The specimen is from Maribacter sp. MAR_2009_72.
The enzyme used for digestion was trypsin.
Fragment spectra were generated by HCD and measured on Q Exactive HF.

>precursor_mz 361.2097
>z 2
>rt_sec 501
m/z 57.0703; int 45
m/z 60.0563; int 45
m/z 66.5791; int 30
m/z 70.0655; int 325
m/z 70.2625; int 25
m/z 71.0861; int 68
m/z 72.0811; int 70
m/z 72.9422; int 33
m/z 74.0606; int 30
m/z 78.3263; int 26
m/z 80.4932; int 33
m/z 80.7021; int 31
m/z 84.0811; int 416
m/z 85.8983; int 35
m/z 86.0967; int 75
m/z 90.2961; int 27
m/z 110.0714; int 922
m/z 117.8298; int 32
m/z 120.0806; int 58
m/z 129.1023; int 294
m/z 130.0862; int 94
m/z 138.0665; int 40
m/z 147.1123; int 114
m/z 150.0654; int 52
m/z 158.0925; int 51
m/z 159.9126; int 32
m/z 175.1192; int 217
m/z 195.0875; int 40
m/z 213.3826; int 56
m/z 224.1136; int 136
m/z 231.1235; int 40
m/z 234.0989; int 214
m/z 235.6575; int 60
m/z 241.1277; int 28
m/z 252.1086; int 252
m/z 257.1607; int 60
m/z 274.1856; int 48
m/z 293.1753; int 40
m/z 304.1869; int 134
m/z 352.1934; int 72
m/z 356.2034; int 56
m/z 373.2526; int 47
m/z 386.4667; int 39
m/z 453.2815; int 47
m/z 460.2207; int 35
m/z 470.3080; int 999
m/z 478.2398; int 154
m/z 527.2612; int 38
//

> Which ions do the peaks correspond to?
70.0655 imm(P); 72.0811 imm(V); 110.0714 imm(H); 158.0925 y1-NH3; 175.1192 y1; 195.0875 int(GH); 224.1136 a3; 234.0989 b3-H2O; 235.6575 y4²⁺; 252.1086 b3; 257.1607 y2-NH3; 274.1856 y2; 304.1869 y5²⁺; 373.2526 y3; 453.2815 y4-NH3; 470.3080 y4

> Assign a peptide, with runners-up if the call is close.
GGHPVVR - 0.99

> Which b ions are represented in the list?
b3.

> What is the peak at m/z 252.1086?
The ion b3 gives the peak at m/z 252.1086; it corresponds to the first 3 residues (GGH), charge 1+.

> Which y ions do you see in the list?
y1, y2, y3, y4 and y5.

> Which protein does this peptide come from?
Leucine--tRNA ligase (leuS, A0ABY0UZJ3, Maribacter dokdonensis), residues 236 to 242.